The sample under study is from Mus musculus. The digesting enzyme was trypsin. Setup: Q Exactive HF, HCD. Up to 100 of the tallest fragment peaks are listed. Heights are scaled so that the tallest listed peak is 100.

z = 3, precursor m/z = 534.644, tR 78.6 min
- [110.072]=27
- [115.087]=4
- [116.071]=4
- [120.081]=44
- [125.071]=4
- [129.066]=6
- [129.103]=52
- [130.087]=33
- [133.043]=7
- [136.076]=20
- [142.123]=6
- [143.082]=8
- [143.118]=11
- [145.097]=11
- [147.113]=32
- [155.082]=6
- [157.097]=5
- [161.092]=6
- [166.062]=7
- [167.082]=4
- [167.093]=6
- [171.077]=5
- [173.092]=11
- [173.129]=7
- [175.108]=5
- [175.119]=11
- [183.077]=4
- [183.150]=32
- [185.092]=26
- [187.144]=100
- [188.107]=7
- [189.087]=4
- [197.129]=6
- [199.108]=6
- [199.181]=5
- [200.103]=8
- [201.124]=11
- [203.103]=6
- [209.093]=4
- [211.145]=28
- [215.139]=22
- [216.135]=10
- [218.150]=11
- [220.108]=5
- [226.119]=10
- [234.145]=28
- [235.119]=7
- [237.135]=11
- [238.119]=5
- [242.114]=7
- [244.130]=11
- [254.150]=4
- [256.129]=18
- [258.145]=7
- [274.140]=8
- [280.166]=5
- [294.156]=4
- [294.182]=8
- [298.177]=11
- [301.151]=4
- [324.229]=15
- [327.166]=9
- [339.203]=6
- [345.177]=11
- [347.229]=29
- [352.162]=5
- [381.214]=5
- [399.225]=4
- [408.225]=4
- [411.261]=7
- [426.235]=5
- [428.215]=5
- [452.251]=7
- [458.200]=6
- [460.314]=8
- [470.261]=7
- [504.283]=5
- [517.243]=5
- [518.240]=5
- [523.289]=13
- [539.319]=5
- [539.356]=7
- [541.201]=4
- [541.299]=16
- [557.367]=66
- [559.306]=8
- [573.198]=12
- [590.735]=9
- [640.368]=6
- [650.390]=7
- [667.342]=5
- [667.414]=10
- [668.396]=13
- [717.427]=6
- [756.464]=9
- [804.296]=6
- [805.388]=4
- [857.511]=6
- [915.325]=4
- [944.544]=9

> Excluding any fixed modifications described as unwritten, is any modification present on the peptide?
No, none.

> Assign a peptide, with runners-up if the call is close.
TLTTAAVSTAQPILSK
Posterior probability: 0.99
Not ruled out: none in contention

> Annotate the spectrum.
187.144 a2, 557.367 y5, 129.103 y1-H2O, 130.087 y1-NH3, 147.113 y1, 347.229 y3, 234.145 y2, 215.139 b2, 256.129 internal TTA-H2O, 541.299 b6-H2O, 324.229 internal PIL, 668.396 y6-NH3, 244.130 internal TAA, 298.177 b3-H2O, 345.177 internal TTAA, 226.119 internal TAA-H2O, 667.414 y6-H2O, 216.135 y2-H2O, 756.464 y7, 944.544 y9, 274.140 internal TTA, 460.314 y4, 559.306 b6, 258.145 internal AVS, 411.261 internal PILS, 539.356 y5-H2O, 470.261 b5-H2O, 197.129 b2-H2O, 339.203 internal QPI, 640.368 b7-H2O, 857.511 y8, 301.151 internal TAQ, 399.225 b4-H2O

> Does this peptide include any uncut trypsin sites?
No missed sites.

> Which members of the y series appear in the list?
y1, y2, y3, y4, y5, y7, y8 and y9.

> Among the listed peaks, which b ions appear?
b2 and b6.